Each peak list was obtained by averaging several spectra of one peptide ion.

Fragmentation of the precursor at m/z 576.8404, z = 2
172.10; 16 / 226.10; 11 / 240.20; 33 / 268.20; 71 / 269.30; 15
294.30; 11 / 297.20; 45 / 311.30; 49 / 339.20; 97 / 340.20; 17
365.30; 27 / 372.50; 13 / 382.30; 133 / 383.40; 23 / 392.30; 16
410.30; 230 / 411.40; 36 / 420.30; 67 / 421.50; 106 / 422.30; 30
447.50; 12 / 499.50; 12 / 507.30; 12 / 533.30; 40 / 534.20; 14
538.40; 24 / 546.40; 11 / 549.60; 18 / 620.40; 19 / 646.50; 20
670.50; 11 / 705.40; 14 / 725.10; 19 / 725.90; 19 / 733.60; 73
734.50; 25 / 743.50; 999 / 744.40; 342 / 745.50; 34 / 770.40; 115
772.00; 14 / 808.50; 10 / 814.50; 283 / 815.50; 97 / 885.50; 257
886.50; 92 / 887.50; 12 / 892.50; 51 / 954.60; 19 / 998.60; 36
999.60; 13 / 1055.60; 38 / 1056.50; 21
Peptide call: PGIAAPIIGTSR
Confidence: secure, 99%
Could also be: none found
Formula: C51H89N15O15
Calculated mass: 1151.6663 Da
Identified fragments:
a3	240.20
b3	268.20
a4	311.30
b4	339.20
a5	382.30
b5	410.30
b5 M+1	411.40
y4	420.30
b6	507.30
y5	533.30
y5 M+1	534.20
b7	620.40
y6	646.50
b8	733.60
b8 M+1	734.50
y7	743.50
y7 M+1	744.40
y8	814.50
y8 M+1	815.50
y9	885.50
y9 M+1	886.50
y10	998.60
y10 M+1	999.60
y11	1055.60
y11 M+1	1056.50

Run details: The sample originates from Escherichia coli. Precursors were fragmented using CID. The fragment scans are low resolution (about ±0.5 m/z).